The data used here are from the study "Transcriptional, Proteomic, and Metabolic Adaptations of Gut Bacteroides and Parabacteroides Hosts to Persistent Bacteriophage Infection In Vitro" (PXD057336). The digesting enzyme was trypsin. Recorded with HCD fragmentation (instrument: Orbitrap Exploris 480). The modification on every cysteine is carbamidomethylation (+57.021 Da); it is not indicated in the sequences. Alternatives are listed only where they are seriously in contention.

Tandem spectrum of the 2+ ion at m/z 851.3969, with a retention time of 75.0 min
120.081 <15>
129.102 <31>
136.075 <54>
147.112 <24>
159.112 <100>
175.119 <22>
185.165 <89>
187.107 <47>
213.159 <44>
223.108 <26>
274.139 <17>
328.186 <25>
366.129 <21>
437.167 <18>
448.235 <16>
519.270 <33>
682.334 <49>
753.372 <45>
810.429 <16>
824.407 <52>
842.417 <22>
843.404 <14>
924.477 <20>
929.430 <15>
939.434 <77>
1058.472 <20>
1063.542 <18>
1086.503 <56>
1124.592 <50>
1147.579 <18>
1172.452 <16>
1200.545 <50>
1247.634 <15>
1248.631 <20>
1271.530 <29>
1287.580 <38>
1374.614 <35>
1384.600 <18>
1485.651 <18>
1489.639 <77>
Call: IVDSSNFDAAYACLR, near certain, 99%
Molecular formula: C73H112N20O25S; Mass error: -2.1 ppm; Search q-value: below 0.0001; Neutral mass: 1700.779 Da
Peaks accounted for:
* 120.08 = imm(F)
* 136.08 = imm(Y)
* 175.12 = y1
* 185.17 = a2
* 213.16 = b2
* 328.19 = b3
* 448.24 = y3
* 519.27 = y4
* 682.33 = y5
* 753.37 = y6
* 824.41 = y7
* 939.43 = y8
* 1086.50 = y9
* 1200.55 = y10
* 1287.58 = y11
* 1374.61 = y12
* 1489.64 = y13